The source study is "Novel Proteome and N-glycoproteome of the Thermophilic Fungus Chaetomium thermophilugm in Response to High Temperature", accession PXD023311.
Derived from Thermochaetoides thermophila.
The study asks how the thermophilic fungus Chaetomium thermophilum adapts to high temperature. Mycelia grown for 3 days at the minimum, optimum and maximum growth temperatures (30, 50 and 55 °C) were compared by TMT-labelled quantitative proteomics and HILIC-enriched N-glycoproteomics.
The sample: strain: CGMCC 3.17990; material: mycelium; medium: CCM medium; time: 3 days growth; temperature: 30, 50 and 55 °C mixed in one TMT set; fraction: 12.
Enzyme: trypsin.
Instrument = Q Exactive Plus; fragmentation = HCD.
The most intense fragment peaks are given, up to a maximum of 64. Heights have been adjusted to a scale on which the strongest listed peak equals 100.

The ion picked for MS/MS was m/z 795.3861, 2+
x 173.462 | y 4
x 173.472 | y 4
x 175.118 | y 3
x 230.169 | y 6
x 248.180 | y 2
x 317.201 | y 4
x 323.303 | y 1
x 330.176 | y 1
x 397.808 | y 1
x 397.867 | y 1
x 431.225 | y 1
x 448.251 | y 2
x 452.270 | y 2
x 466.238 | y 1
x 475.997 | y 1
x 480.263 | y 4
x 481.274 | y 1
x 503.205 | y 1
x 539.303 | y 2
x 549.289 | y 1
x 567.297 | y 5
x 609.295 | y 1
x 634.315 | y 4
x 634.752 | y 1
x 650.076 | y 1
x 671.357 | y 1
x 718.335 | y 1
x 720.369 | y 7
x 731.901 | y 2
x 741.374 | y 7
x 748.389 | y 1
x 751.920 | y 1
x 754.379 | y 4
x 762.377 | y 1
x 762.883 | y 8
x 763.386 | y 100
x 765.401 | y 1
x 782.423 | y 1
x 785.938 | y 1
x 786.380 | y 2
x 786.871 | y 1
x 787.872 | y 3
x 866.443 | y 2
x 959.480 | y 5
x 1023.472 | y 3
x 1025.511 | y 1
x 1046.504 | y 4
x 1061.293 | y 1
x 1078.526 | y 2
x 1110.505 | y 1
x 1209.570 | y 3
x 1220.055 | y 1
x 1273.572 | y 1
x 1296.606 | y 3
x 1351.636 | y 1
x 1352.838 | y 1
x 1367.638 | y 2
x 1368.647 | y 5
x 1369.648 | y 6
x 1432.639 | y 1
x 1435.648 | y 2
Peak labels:
175.12	y1
448.25	y4
1023.47	y9
1110.51	y10
1273.57	y11
317.20	b1
480.26	b2
567.30	b3
765.40	b5
866.44	b6
330.18	y3-NH3
431.23	y4-NH3
959.48	y9-CH4SO
1046.50	y10-CH4SO
1209.57	y11-CH4SO
549.29	b3-H2O
1078.53	b8-CH4SO
452.27	a2
539.30	a3
763.39	parent-CH4SO^2
786.38	parent-H2O^2
786.87	parent-NH3^2
230.17	whole tag
ID: [TMT6plex]-SYSPTTM[Oxidation]ETTAR
P(correct): 99%
Molecular formula: C63[13C]4H109N16[15N]O25S | Mass error: -1.8 ppm | Bond coverage: 7 of 11 | Observed mass: 1588.758 Da | Order not fixed by the main ion series: P4-T5, M7-E8, T9-A11